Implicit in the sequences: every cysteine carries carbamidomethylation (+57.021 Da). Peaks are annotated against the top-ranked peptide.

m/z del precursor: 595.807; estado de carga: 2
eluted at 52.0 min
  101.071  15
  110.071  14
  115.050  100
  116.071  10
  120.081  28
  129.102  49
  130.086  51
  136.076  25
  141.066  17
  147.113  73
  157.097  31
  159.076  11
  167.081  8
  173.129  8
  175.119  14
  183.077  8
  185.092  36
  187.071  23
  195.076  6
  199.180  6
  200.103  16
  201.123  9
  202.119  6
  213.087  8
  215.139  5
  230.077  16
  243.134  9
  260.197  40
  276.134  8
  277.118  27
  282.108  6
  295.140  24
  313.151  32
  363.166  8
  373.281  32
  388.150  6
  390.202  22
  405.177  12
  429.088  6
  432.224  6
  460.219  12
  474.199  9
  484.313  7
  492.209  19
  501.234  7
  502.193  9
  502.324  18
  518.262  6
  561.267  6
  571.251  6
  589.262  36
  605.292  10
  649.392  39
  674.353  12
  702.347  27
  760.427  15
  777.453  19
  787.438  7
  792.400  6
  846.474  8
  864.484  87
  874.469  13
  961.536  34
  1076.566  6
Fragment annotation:
m/z 147.113: y1
m/z 260.197: y2
m/z 373.281: y3
m/z 502.324: y4
m/z 649.392: y5
m/z 777.453: y6
m/z 864.484: y7
m/z 961.536: y8
m/z 1076.566: y9
m/z 115.050: b1
m/z 230.077: b2
m/z 129.102: y1-H2O
m/z 130.086: y1-NH3
m/z 484.313: y4-H2O
m/z 760.427: y6-NH3
m/z 846.474: y7-H2O
m/z 157.097: PS-CO internal
m/z 167.081: PS-H2O internal
m/z 185.092: PS internal
m/z 213.087: DP internal
m/z 215.139: EL-CO internal
m/z 243.134: EL internal
m/z 276.134: QF internal
m/z 277.118: FE internal
m/z 295.140: PSQ-H2O internal
m/z 313.151: PSQ internal
m/z 363.166: SQF internal
m/z 390.202: FEL internal
m/z 405.177: QFE internal
m/z 460.219: PSQF internal
m/z 492.209: SQFE internal
m/z 518.262: QFEL internal
m/z 589.262: PSQFE internal
m/z 702.347: PSQFEL internal
m/z 101.071: imm. Q
m/z 120.081: imm. F
Proposed sequence: (carb)-ADPSQFELLK, 99%
PTMs: carbamylation on the N-terminus | Elemental formula: C53H83N13O18 | Bonds covered: 9 of 9 | Neutral mass: 1189.599 Da | Order not fixed by the main ion series: none

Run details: The sample is from Homo sapiens. The sample: clinical group: histologically normal; time: adult; material: monocytes; extract: basic reversed-phase peptide fractionation; method: basic reversed-phase fractionation, LTQ Orbitrap Velos; fraction: 05. The digestion used trypsin. The technique used to fragment the peptides was HCD.